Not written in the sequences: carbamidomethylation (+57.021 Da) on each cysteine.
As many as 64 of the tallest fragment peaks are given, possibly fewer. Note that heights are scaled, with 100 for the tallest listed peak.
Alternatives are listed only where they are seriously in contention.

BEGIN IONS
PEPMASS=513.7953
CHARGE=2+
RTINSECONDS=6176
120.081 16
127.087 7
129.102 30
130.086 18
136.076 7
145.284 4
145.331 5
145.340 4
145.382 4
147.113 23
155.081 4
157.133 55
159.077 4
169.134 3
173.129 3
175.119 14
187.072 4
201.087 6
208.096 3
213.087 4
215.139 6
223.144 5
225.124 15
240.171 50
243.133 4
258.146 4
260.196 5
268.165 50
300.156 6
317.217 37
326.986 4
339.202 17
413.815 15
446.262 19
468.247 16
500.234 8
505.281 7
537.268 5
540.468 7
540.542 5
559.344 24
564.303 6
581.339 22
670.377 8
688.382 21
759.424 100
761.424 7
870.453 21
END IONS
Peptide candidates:
1. [Delta:H(2)C(2)]-LQAEIEGLK (prob. 0.90)
Modifications: an acetaldehyde adduct on the N-terminus | Theoretical neutral mass: 1025.5757 Da | Intensity explained: 70% | Bonds covered: 7 of 8 | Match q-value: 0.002 | Protein match: Keratin, type II cytoskeletal 8 (KRT8, P05787)
Peak labels: 147.113: y1 | 260.196: y2 | 317.217: y3 | 446.262: y4 | 559.344: y5 | 688.382: y6 | 759.424: y7 | 268.165: b2 | 339.202: b3 | 468.247: b4 | 129.102: y1-H2O | 130.086: y1-NH3 | 670.377: y6-H2O | 870.453: y8-NH3 | 564.303: b5-NH3 | 240.171: a2 | 505.281: parent-NH3^2+ | 159.077: int EG-CO | 187.072: int EG | 201.087: int AE | 215.139: int EI-CO | 225.124: int EI-H2O | 243.133: int EI | 300.156: int IEG

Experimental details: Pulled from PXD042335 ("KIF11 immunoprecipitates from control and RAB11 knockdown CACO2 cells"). The sample is from Homo sapiens. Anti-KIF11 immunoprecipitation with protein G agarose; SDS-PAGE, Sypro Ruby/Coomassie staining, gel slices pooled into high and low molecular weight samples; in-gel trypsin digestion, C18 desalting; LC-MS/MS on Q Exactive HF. Sample details: strain: Caco2; material: cell lysate immunoprecipitate; genotype: RAB11 knockdown; treatment: anti-KIF11 immunoprecipitation. Proteins were proteolysed with trypsin. Tandem mass spectra were obtained on Q Exactive HF by means of HCD fragmentation.